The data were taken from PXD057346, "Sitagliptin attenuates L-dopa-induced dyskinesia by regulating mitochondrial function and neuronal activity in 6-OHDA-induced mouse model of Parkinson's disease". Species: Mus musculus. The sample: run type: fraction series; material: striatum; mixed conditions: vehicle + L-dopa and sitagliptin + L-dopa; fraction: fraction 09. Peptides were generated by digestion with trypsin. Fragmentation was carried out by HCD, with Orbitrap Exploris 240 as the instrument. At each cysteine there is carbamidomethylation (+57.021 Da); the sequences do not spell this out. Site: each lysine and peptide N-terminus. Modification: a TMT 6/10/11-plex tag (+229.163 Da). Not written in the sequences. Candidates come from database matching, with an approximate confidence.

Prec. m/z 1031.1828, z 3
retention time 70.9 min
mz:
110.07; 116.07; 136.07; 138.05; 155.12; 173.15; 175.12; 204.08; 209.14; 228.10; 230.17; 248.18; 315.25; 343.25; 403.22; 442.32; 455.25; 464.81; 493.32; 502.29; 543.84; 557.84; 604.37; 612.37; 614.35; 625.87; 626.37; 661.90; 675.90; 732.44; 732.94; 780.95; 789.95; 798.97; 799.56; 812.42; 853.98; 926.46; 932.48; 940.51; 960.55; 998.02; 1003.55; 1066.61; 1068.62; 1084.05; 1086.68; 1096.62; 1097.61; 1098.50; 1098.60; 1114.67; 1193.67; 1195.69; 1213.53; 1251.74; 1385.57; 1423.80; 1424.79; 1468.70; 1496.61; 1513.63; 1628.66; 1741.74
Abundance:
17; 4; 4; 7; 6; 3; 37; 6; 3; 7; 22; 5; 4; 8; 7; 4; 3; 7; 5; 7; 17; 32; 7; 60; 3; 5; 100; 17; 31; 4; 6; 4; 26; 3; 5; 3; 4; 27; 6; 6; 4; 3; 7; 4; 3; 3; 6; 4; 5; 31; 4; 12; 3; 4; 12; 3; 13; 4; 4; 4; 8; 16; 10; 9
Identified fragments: 110.07 = imm(H); 136.07 = imm(Y); 175.12 = y1; 230.17 = whole tag; 315.25 = a1; 343.25 = b1; 403.22 = y3; 442.32 = b2; 464.81 = b4 2+; 493.32 = b5 2+; 502.29 = y4; 557.84 = b6 2+; 626.37 = b7 2+; 675.90 = b8 2+; 732.44 = b9 2+; 732.94 = b9 2+ isotope; 780.95 = b10-H2O 2+; 789.95 = b10 2+; 799.56 = b3; 812.42 = y6; 853.98 = b11 2+; 926.46 = y7; 1086.68 = a6; 1098.50 = y9; 1114.67 = b6; 1213.53 = y10; 1385.57 = y12; 1496.61 = y13-NH3; 1513.63 = y13; 1628.66 = y14; 1741.74 = y15
Rank 1: LVKEGEHVIDQGDDGDNFYVIDR
Confidence: 0.99
Modifications: only the fixed ones | Monoisotopic mass: 3090.5664 Da | Mass error: -12.9 ppm | Intensity explained: 68% | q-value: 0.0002 | Organism: Mus musculus | Precursor neutral mass: 3090.527 Da